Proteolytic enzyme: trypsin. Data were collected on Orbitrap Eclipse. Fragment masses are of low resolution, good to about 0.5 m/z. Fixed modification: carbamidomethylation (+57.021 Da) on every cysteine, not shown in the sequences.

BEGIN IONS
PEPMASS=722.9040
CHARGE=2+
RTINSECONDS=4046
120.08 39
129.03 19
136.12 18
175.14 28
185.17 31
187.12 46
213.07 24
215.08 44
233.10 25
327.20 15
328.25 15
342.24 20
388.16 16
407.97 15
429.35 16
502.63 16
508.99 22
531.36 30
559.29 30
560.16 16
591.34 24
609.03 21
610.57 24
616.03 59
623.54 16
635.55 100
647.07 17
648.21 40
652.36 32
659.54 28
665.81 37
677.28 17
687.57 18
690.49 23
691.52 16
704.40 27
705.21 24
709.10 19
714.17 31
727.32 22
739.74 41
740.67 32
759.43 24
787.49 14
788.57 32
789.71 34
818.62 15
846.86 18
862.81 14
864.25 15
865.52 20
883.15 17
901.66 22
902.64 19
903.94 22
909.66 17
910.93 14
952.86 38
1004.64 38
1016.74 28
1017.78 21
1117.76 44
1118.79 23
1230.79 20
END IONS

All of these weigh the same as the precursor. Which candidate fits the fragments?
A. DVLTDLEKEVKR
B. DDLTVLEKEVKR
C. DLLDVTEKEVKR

A, peptide DVLTDLEKEVKR. Matching the b and y ions to the spectrum gives 16 for A, 7 for B and 8 for C.

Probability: 99%
Annotated peaks: 616.03 is y10++, 187.12 is a2+, 1117.76 is y9+, 215.08 is b2+, 665.81 is y11++, 788.57 is y6+, 714.17 is parent-H2O++, 531.36 is y4+, 175.14 is y1+, 1016.74 is y8+, 659.54 is y5+, 1118.79 is y9+ iso1, 508.99 is y8++, 901.66 is y7+, 1017.78 is y8+ iso1, 1230.79 is y10+, 429.35 is b4+, 328.25 is b3+